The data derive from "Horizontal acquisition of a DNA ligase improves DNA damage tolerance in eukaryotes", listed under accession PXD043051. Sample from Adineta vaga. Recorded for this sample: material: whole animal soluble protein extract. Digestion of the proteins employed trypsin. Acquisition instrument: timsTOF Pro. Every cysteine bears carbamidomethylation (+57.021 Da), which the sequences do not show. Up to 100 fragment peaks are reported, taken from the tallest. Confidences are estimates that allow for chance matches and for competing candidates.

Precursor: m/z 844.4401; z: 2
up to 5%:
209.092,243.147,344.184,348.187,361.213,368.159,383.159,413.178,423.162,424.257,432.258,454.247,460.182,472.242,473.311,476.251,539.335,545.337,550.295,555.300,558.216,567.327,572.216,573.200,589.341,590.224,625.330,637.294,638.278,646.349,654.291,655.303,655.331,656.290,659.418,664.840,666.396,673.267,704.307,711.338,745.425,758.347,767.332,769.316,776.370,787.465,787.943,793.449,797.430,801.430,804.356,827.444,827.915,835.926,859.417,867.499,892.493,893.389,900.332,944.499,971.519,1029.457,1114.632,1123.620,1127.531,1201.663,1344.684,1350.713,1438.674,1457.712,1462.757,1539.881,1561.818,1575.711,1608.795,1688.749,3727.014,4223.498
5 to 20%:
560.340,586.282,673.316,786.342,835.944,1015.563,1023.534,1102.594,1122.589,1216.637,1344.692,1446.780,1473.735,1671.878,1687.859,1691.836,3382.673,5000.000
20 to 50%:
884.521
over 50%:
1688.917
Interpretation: TLEQNSMPQVSNVLK
ID confidence: almost certain
Modifications: none; Chemical formula: C71H122N20O25S; Error: +2.7 ppm; Intensity explained: 33%; Bond coverage: 10 of 14; Order not fixed by the main ion series: T1-L2, N12-K15
Fragment matches: {"y8": 884.521, "p": 1687.859, "y5": 560.340, "y13": 1473.735, "b7-H2O": 786.342, "y9": 1015.563, "y12": 1344.692, "b5": 586.282, "y10": 1102.594, "b6": 673.316, "y11": 1216.637, "y6": 659.418, "b7": 804.356, "b6-NH3": 656.290, "y8-NH3": 867.499, "b3": 344.184, "PQVSNV internal": 625.330, "y4": 473.311, "b6-H2O": 655.303, "p-NH3^2": 835.926, "b4": 472.242, "b9": 1029.457, "y7": 787.465}
Probably mixed in: NKPNIVMFVGLQGSGK (2+, m/z 844.96): b2 243.147, y4 348.187, b5 567.327, y7 646.349, b6 666.396, y8 745.425, b7 797.430, y9 892.493, b8 944.499, y10 1023.534, y14 1446.780